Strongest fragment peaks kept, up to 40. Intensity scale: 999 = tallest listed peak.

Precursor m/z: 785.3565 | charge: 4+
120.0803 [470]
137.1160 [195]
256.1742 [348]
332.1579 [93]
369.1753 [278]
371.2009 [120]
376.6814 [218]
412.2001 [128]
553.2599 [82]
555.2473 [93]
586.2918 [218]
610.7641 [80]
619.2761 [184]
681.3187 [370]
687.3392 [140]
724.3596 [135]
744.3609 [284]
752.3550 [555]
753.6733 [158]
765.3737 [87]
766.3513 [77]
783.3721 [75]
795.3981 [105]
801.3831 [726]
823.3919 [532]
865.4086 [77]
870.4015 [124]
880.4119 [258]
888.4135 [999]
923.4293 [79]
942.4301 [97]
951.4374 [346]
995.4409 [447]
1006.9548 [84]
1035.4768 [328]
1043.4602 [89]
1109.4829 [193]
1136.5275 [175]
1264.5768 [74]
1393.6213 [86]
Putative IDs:
1) DSR[Label:13C(6)15N(4)]PSQAAGDNQGDEAK[Label:13C(6)15N(2)]EQTFSGGTSQDTK[Label:13C(6)15N(2)] (near certain)
Modified residues: a heavy SILAC label on R3, a heavy SILAC label on K17 and a heavy SILAC label on K30 | Formula: C105[13C]18H194N32[15N]8O55 | Share of listed intensity explained: 93% | Cleavages seen: 22 of 29 | Organism: Homo sapiens
Annotated peaks: 137.1160 y1-H2O | 256.1742 y2 | 332.1579 b6-H2O 2+ | 369.1753 b3 | 371.2009 y3 | 376.6814 b7 2+ | 412.2001 b8 2+ | 553.2599 b5 | 555.2473 b11 2+ | 586.2918 y5 | 610.7641 b12-NH3 2+ | 619.2761 b12 2+ | 681.3187 b6 | 687.3392 y6 | 724.3596 a7 | 744.3609 y7 | 752.3550 b7 | 753.6733 y21 3+ | 765.3737 y14 2+ | 783.3721 y8-H2O | 795.3981 a8 | 801.3831 y8 | 823.3919 b8 | 865.4086 y16 2+ | 870.4015 y9-H2O | 880.4119 b9 | 888.4135 y9 | 942.4301 y18-H2O 2+ | 951.4374 y18 2+ | 995.4409 b10 | 1006.9548 y19-NH3 2+ | 1035.4768 y10 | 1043.4602 b20-H2O 2+ | 1109.4829 b11 | 1136.5275 y11 | 1264.5768 y12 | 1393.6213 y13

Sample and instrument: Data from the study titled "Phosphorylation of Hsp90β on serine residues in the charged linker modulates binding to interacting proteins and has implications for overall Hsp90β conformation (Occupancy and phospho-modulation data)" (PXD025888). The biological material was derived from Homo sapiens. Acquired on Orbitrap Fusion.